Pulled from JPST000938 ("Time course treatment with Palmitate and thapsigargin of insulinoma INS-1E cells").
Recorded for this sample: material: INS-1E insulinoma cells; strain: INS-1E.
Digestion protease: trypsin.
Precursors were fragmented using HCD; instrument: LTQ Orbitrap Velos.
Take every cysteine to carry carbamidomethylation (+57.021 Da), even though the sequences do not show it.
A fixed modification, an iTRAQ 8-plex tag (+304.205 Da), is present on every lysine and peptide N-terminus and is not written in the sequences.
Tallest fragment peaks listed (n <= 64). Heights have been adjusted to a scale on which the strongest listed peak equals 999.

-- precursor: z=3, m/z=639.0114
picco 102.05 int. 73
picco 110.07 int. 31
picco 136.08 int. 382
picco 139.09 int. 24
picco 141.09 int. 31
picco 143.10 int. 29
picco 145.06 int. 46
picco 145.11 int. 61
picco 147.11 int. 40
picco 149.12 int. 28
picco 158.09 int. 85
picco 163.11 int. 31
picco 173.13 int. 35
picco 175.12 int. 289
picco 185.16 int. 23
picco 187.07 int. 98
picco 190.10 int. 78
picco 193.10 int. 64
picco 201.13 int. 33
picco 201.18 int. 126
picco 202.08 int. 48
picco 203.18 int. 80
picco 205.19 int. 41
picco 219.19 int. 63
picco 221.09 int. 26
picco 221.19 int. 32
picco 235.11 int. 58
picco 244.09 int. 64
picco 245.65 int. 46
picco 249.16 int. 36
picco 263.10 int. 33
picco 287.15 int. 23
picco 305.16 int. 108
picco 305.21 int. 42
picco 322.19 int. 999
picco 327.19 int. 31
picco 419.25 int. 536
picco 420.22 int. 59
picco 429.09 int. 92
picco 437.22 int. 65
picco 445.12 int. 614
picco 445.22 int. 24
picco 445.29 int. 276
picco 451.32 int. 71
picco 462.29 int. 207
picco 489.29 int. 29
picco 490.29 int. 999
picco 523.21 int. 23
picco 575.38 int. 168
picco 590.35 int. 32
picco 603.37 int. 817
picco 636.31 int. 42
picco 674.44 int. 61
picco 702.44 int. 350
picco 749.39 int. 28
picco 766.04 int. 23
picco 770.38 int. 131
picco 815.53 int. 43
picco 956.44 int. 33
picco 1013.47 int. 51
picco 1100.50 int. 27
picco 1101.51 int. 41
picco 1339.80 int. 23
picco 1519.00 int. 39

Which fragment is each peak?
| m/z | ion |
|---|---|
| 102.05 | immonium E |
| 136.08 | immonium Y |
| 145.06 | SG internal |
| 158.09 | y1-NH3 |
| 173.13 | LS-CO internal |
| 175.12 | y1 |
| 187.07 | GE internal |
| 193.10 | GY-CO internal |
| 201.13 | LS internal |
| 202.08 | SGG internal |
| 221.09 | GY internal |
| 235.11 | DF-CO internal |
| 244.09 | GGE internal |
| 263.10 | DF internal |
| 305.16 | y2-NH3 |
| 305.21 | whole tag |
| 322.19 | y2 |
| 419.25 | b1 |
| 437.22 | y3 |
| 462.29 | a2 |
| 490.29 | b2 |
| 575.38 | a3 |
| 603.37 | b3 |
| 674.44 | a4 |
| 702.44 | b4 |
| 770.38 | y6 |
| 815.53 | b5 |
| 956.44 | y8 |
| 1013.47 | y9 |
| 1100.50 | y10 |

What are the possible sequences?
NALVLSGGEGYIDFR, probability 99%

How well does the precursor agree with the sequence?
The calculated m/z is 639.0124, so the error is -1.6 ppm.

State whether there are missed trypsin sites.
No, none.

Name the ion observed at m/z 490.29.
For m/z 490.29, the assignment is b2: the first 2 residues (NA), charge 1+.